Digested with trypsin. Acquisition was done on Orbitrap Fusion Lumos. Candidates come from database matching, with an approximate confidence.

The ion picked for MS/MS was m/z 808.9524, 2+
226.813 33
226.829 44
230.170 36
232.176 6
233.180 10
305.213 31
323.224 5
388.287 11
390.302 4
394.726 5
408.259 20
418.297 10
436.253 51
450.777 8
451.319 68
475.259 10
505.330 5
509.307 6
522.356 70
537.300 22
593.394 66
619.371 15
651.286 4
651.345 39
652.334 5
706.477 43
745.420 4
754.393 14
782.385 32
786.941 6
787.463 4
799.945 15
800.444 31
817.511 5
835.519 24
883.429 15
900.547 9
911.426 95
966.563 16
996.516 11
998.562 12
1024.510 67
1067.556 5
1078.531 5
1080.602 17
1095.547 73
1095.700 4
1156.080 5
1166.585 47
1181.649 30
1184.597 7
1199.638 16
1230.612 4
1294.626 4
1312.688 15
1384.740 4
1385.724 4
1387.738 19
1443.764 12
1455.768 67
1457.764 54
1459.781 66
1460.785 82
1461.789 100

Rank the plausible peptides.
- [TMTpro]-MTNMELAAK[TMTpro], high, 99%

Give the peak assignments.
whole tag = 305.213, a1 = 408.259, b1 = 436.253, y1 = 451.319, y2-NH3 = 505.330, a2 = 509.307, y2 = 522.356, b2 = 537.300, y3 = 593.394, b3 = 651.345, y4 = 706.477, a4 = 754.393, b4 = 782.385, precursor-H2O++ = 799.945, precursor-NH3++ = 800.444, y5-H2O = 817.511, y5 = 835.519, a5 = 883.429, b5 = 911.426, y6 = 966.563, a6 = 996.516, b6 = 1024.510, a7 = 1067.556, y7 = 1080.602, b7 = 1095.547, b8 = 1166.585, y8 = 1181.649